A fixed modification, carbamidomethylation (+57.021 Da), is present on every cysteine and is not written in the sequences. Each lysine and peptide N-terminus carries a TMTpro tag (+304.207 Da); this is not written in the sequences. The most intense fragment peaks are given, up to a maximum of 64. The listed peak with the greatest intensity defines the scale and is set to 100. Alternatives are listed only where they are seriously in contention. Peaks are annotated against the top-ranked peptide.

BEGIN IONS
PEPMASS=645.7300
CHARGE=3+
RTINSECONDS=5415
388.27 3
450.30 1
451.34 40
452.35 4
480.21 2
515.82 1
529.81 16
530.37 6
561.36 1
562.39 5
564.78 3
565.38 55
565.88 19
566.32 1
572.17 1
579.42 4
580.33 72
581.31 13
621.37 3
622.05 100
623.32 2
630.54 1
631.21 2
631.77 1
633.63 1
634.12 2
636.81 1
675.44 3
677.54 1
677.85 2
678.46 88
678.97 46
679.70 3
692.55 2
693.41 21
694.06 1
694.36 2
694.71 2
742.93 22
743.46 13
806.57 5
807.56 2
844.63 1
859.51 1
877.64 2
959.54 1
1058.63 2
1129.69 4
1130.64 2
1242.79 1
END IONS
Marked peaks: 622.05: b10 2+; 678.46: b11 2+; 580.33: y2; 565.38: b9 2+; 451.34: y1; 742.93: b12 2+ or y11-H2O 2+; 693.41: y3; 529.81: b8 2+; 581.31: y2 isotope; 806.57: y4; 562.39: y2-H2O; 452.35: y1 isotope; 1129.69: b9; 675.44: y3-H2O; 1058.63: b8; 1130.64: b9 isotope; 807.56: y4 isotope; 959.54: b7; 1242.79: b10
Rank 1: GAQLGLDVALIEK 99%
Formula: C75[13C]14H153N17[15N]4O25
Monoisotopic mass: 1934.1698 Da
Error: -0.8 ppm
Matched intensity: 77%
Bond coverage: 6 of 12
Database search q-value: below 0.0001
Observed mass: 1934.168 Da
Residues whose order the peaks leave open: G1-D7

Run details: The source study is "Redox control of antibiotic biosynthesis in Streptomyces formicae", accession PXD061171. Material from Streptomyces formicae was analysed. Sample details: material: whole-cell biomass; medium: SFM agar; time: 5 days growth. The digestion used trypsin. Acquisition details: instrument Orbitrap Eclipse, fragmentation CID. Low-resolution MS/MS; allow 0.5 m/z on fragment masses.